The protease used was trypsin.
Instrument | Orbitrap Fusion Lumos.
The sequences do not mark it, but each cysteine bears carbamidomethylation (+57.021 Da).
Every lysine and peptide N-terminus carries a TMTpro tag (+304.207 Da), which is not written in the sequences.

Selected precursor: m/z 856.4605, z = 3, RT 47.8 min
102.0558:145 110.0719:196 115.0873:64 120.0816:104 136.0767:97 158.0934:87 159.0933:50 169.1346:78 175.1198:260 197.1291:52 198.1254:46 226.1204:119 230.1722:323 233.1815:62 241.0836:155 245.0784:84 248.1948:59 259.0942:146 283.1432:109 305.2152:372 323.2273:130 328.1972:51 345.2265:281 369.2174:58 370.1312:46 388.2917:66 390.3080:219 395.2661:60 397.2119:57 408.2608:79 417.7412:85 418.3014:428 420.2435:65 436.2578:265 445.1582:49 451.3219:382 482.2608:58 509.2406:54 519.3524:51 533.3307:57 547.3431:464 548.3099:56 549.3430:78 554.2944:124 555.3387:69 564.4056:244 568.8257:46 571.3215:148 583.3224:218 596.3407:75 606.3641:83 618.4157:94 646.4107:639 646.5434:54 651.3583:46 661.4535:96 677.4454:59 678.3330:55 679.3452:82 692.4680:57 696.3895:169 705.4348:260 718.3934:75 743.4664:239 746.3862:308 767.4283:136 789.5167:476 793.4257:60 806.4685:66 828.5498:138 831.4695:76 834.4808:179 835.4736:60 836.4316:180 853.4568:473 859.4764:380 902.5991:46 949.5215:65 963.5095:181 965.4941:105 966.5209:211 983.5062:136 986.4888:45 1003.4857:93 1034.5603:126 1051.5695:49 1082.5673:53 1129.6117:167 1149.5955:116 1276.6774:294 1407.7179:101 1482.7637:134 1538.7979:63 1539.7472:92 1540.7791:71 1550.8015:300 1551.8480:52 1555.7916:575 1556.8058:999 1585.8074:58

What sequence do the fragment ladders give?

A neutral mass of 2566.360 Da follows from the precursor at m/z 856.4605 with charge 3+.

y ladder as read from the C-terminus, with water plus a proton (19.018) as the base:
y1 451.3219: +432.3041 = K(+304.21)
y2 564.4056: +113.0837 = L/I
y3 692.4680: +128.0624 = Q
y4 789.5167: +97.0487 = P
y5 902.5991: +113.0824 = L/I
From the end of the y ladder to the whole peptide (MH+): 1664.77 = an unassigned stretch

In the b series, reading runs from the N-terminus and begins at a proton (1.007):
b1 418.3014: +417.2941 = L/I with the terminal +304.21
b2 549.3430: +131.0416 = M
b3 606.3641: +57.0211 = G
b4 705.4348: +99.0707 = V
b5 834.4808: +129.0460 = E
b6 963.5095: +129.0287 = E
b7 1034.5603: +71.0508 = A
b8 1149.5955: +115.0352 = D

b 1149.5955 plus y 902.5991 differs from the neutral mass plus two protons by 516.18 = an unassigned stretch

Together the steps give LMGVEEAD<gap 516.18>LPQLK, with each open stretch written as its mass. I and L are not distinguished.

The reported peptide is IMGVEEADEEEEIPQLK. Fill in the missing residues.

- EEEE: calculated 516.170, observed 516.18
Its calculated mass is 2566.333 Da, and the precursor gives 2566.360.

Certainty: high
Identified fragments:
y1	451.3219
y2	564.4056
y3	692.4680
y4	789.5167
y4(2+)	395.2661
y5	902.5991
b1	418.3014
b2	549.3430
b3	606.3641
b4	705.4348
b5	834.4808
b6	963.5095
b7	1034.5603
b8	1149.5955
a1	390.3080
E immonium	102.0558
whole tag	305.2152